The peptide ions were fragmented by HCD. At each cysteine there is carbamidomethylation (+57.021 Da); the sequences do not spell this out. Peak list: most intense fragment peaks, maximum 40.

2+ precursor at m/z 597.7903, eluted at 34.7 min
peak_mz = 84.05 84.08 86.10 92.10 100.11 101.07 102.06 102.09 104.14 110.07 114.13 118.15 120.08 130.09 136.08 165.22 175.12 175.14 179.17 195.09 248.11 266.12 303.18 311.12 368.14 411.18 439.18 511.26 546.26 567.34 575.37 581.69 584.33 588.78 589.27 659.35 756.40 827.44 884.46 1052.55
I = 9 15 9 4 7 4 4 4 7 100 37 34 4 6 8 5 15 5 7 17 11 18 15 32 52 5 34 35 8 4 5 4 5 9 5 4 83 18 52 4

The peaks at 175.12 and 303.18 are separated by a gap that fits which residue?
Observed 128.06, residue mass 128.06, matched to glutamine (Q).

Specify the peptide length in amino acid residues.
11 residues.

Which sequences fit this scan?
(+42.01)-MHGAPLGGEQR (confidence 99%)

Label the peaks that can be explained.
84.05 [immonium E-H2O], 86.10 [immonium L/I], 101.07 [immonium Q], 102.06 [immonium E], 110.07 [immonium H], 175.12 [y1], 195.09 [int(HG)], 266.12 [int(HGA)], 303.18 [y2], 311.12 [b2], 368.14 [b3], 411.18 [a4], 439.18 [b4], 511.26 [y10^2], 546.26 [y5], 588.78 [parent-H2O^2], 589.27 [parent-NH3^2], 659.35 [y6], 756.40 [y7], 827.44 [y8], 884.46 [y9]

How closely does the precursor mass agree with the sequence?
Calc. m/z 597.7878, error +4.1 ppm.

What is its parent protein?
Zinc finger protein ZIC 5 (ZIC5, Q96T25), residues 188 to 198.

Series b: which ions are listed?
b2, b3 and b4.